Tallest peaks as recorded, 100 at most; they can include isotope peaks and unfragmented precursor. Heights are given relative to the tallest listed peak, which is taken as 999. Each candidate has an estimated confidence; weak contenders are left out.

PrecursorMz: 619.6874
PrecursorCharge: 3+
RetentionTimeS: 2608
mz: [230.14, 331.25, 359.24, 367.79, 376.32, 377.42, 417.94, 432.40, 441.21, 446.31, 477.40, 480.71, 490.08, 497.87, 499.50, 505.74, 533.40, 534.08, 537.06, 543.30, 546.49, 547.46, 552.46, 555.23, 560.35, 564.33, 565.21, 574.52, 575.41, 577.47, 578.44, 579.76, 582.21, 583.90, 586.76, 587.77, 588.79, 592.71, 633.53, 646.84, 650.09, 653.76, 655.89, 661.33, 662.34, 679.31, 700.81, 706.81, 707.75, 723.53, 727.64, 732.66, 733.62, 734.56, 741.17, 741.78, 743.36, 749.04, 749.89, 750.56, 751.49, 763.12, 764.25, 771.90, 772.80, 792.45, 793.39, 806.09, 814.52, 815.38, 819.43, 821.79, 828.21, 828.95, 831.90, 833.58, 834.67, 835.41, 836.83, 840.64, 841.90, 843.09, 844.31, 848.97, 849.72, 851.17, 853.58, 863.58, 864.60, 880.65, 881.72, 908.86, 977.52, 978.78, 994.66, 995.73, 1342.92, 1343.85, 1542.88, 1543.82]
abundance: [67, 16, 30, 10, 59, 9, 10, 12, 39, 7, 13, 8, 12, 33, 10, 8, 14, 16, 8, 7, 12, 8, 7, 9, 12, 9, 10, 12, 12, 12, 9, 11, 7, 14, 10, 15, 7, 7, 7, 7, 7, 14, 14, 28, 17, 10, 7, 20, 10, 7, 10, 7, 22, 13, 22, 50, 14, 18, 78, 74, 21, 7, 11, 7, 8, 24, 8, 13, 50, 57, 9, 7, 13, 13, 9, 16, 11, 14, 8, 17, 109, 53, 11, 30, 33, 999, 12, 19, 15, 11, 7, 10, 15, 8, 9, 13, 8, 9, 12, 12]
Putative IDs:
- (+229.16)-ESTNMANFK(+229.16)K(+229.16), 0.90
Modifications: a TMT 6/10/11-plex tag on the N-terminus, a TMT 6/10/11-plex tag on K9 and a TMT 6/10/11-plex tag on K10; Error: -1.7 ppm; Matched intensity: 11%; Bond coverage: 6 of 9; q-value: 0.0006; Protein match: PITH domain-containing protein (PECAL_3P03410, A0A8J2SNI6); Protein positions: 162-171; Measured neutral mass: 1856.040 Da; Order taken from the database: S2-N4, N7-F8
Peak annotations:
- 359.24: b1
- 376.32: y1
- 377.42: y1 13C
- 497.87: y4++
- 661.33: b4
- 733.62: y2
- 734.56: y2 13C
- 749.89: y9++
- 792.45: b5
- 793.39: b5 13C

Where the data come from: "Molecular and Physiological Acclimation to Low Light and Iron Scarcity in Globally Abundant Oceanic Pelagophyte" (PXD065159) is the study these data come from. Taxon: Pelagomonas calceolata. Conditions of this sample: strain: CCMP1756; material: cells; medium: Aquil synthetic seawater; mixed conditions: iron replete, deplete and resupply at high and low light, day and night, plus pooled reference; fraction: 4. The protease here was trypsin. The mass spectrometer used was LTQ Orbitrap Velos, with CID as the fragmentation method. Expect fragment mass errors of up to 0.5 m/z.